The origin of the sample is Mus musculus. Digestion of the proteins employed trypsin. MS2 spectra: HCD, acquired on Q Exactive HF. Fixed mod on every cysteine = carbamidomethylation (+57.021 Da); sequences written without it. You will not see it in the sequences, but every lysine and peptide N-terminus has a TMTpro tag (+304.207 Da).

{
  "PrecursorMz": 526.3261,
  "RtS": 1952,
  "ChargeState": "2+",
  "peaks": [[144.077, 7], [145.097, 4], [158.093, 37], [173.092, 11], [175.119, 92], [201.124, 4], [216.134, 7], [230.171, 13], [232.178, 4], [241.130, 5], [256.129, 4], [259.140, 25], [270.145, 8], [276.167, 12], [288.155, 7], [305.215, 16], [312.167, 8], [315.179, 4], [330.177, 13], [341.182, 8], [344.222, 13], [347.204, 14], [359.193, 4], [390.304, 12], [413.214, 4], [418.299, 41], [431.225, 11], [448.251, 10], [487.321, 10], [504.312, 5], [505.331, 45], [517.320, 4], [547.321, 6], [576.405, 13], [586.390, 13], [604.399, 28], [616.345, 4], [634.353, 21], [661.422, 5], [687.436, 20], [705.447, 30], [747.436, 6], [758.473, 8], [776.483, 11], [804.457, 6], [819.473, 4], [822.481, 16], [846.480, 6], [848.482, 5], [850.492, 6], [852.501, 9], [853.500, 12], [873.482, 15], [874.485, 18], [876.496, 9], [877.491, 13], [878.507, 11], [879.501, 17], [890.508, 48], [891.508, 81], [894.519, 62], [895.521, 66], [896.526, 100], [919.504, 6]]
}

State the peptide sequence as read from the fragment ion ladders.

Converting the precursor at m/z 526.3261 (2+) to neutral mass gives 1050.638 Da.

y fragments, read from the C-terminus, starting with one water and one proton (19.018):
y1 175.119: +156.101 = R
y2 276.167: +101.048 = T
y3 347.204: +71.037 = A
y4 448.251: +101.047 = T
y5 547.321: +99.070 = V
y6 634.353: +87.032 = S
From the last y ion to the whole peptide (MH+): 417.29 = L/I with the terminal +304.21

b series read N-terminus first; origin at a proton (1.007):
b1 418.299: +417.292 = L/I with the terminal +304.21
b2 505.331: +87.032 = S
b3 604.399: +99.068 = V
b4 705.447: +101.048 = T
b5 776.483: +71.036 = A
From the last b ion up to MH+ less water: 257.15 = perhaps R + T (order unknown)

Peptide: LSVTATR | calculated mass: 1050.636 Da. The masses do not tell L from I, so that choice is not read from the ladders.

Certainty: 99%
Peaks accounted for:
  145.097 TA-CO internal
  158.093 y1-NH3
  173.092 TA internal
  175.119 y1
  201.124 VT internal
  259.140 y2-NH3
  270.145 SVT-H2O internal
  276.167 y2
  288.155 SVT internal
  305.215 intact tag
  330.177 y3-NH3
  347.204 y3
  359.193 SVTA internal
  390.304 a1
  418.299 b1
  431.225 y4-NH3
  448.251 y4
  487.321 b2-H2O
  505.331 b2
  517.320 prec-H2O^2+
  547.321 y5
  576.405 a3
  586.390 b3-H2O
  604.399 b3
  616.345 y6-H2O
  634.353 y6
  687.436 b4-H2O
  705.447 b4
  758.473 b5-H2O
  776.483 b5